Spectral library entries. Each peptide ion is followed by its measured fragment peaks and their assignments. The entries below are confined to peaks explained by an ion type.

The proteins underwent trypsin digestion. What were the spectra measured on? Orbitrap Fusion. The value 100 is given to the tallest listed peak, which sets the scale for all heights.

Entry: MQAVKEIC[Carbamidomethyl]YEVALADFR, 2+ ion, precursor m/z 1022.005
120.080	10	imm F
136.076	4	imm Y
175.119	14	y_1
228.170	7	int. VK
243.080	4	b_2-17
260.106	53	b_2
299.171	5	int. QAV
299.207	4	int. AVK
314.118	3	b_3-17
322.187	90	y_2
331.143	100	b_3
402.217	15	a_4
413.186	4	b_4-17
428.250	3	int. AVKE
430.211	20	b_4
437.213	6	y_3
508.251	7	y_4
621.334	12	y_5
669.340	10	b_6-18
687.350	31	b_6
692.371	18	y_6
772.438	3	a_7
782.425	4	b_7-18
791.442	15	y_7
800.433	13	b_7
807.403	26	y_13(2+)
856.936	8	y_14(2+)
892.457	9	y_15(2+)
920.485	18	y_8
947.487	6	y_16-18(2+)
947.974	5	y_16-17(2+)
1013.006	5	precursor-18(2+)
1083.547	23	y_9
1243.576	54	y_10
1356.658	38	y_11
1485.700	45	y_12
1613.798	26	y_13
1712.866	4	y_14
1783.904	6	y_15
Confidence: 99%

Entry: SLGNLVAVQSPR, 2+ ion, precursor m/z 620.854
143.118	1	int. LG-28
171.113	2	int. LG
172.072	11	int. GN
173.128	58	a_2
175.119	7	y_1
183.112	1	b_2-18
200.139	4	int. NL-28
201.123	22	b_2
216.098	2	int. QS
228.134	5	int. NL
240.134	6	b_3-18
255.145	16	y_2-17
258.144	5	b_3
272.171	10	y_2
285.155	16	int. LGN
299.171	3	int. AVQ
342.176	6	y_3-17
344.191	3	a_4
354.176	4	b_4-18
355.161	12	b_4-17
359.203	10	y_3
372.187	9	b_4
386.203	1	int. AVQS
398.239	1	int. LGNL
457.278	4	a_5
467.259	4	b_5-18
468.244	7	b_5-17
470.233	6	y_4-17
485.271	9	b_5
487.261	17	y_4
567.313	3	b_6-17
586.330	29	y_5
640.339	3	y_6-17
657.366	100	y_6
756.435	99	y_7
869.518	24	y_8
983.562	7	y_9
1023.559	7	y_10-17
1040.583	38	y_10
Confidence: 99%